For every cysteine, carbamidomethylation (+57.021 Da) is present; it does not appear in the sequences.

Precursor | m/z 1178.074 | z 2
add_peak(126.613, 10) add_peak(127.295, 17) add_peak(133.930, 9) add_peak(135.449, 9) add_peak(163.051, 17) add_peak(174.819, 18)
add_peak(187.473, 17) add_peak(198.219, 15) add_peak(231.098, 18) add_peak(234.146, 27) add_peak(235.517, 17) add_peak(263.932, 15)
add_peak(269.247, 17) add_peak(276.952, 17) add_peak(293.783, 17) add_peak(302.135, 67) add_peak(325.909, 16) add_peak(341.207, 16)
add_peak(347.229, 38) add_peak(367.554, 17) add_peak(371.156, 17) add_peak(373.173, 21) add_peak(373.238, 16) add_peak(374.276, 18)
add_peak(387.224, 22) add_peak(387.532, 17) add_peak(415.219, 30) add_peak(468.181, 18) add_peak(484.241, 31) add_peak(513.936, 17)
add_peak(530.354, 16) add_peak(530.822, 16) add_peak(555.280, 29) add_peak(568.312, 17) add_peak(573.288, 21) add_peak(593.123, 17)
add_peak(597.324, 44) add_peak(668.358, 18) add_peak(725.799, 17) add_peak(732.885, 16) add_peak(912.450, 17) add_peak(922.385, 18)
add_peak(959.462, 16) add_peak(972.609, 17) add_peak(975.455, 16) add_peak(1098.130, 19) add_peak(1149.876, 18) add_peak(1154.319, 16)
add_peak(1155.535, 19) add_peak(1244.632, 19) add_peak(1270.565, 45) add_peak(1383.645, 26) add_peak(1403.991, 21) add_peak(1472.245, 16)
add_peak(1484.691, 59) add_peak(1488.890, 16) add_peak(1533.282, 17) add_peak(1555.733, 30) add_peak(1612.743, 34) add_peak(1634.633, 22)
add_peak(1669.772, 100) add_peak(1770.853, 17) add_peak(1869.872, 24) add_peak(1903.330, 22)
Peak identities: [(234.146, "y2"), (347.229, "y3"), (912.450, "y7"), (1155.535, "y9"), (1270.565, "y10"), (1383.645, "y11"), (1484.691, "y12"), (1555.733, "y13"), (1612.743, "y14"), (1669.772, "y15"), (231.098, "b2"), (302.135, "b3"), (415.219, "b4"), (573.288, "b6"), (555.280, "b6-18"), (668.358, "b7-18"), (387.224, "a4")]
Candidates, best first: {"TEAIASLGGATLDNEECYLLSK": "near certain, 99%"}
Modified residues: only the fixed ones; Theoretical neutral mass: 2354.1312 Da; Explained intensity: 42%; Cleavages seen: 14 of 21; Protein match: Formate dehydrogenase, major subunit (fdnG, A0A916KLL6); Taxon: Dehalococcoides mccartyi; Observed mass: 2354.133 Da; Stretches of unproven order: T1-E2, A5-S6, N14-E15, E16-L19, S21-K22

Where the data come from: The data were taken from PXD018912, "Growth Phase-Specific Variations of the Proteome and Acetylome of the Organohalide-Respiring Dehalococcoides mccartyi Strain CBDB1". Species sampled: Dehalococcoides mccartyi CBDB1. Sample details: strain: CBDB1; material: cells; medium: carbonate-buffered synthetic medium with acetate, hydrogen and 1,2,3-trichlorobenzene. The digest was prepared with trypsin.